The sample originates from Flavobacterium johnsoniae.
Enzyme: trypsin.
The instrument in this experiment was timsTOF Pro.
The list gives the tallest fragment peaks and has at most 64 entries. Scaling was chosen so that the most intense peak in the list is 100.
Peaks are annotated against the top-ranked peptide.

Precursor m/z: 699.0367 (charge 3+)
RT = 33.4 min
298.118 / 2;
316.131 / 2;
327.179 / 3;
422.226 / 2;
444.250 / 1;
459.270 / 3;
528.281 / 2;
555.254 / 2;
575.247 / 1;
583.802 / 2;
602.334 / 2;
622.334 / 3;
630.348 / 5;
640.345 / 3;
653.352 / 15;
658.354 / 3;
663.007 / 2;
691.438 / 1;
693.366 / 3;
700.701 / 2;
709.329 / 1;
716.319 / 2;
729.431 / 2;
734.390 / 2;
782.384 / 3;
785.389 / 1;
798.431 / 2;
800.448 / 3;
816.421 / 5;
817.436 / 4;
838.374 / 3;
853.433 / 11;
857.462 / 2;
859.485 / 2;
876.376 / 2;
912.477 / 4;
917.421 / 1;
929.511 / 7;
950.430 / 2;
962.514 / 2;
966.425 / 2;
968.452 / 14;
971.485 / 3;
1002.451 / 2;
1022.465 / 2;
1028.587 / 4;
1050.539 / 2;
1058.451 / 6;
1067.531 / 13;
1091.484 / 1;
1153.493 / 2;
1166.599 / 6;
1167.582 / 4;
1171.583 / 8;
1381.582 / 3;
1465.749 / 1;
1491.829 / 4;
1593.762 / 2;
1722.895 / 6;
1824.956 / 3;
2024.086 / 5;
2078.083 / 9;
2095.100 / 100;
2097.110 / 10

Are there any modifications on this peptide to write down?
The answer is no.

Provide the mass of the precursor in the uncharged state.
(m/z − 1.00728) × 3 = 2094.088 Da.

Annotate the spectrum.
327.179 is y6 2+; 459.270 is y4; 528.281 is internal EWIV; 583.802 is y11 2+; 630.348 is b6; 640.345 is y12 2+; 653.352 is y6; 693.366 is precursor-NH3 3+; 782.384 is y7; 816.421 is b7; 853.433 is y8; 912.477 is y16 2+; 929.511 is b8; 968.452 is y9; 1028.587 is b9; 1067.531 is y10; 1166.599 is y11; 1465.749 is y13; 1722.895 is y15; 2024.086 is y18; 2095.100 is precursor

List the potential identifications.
{"ATVTKEWIVVDAEGHNLGR": "secure"}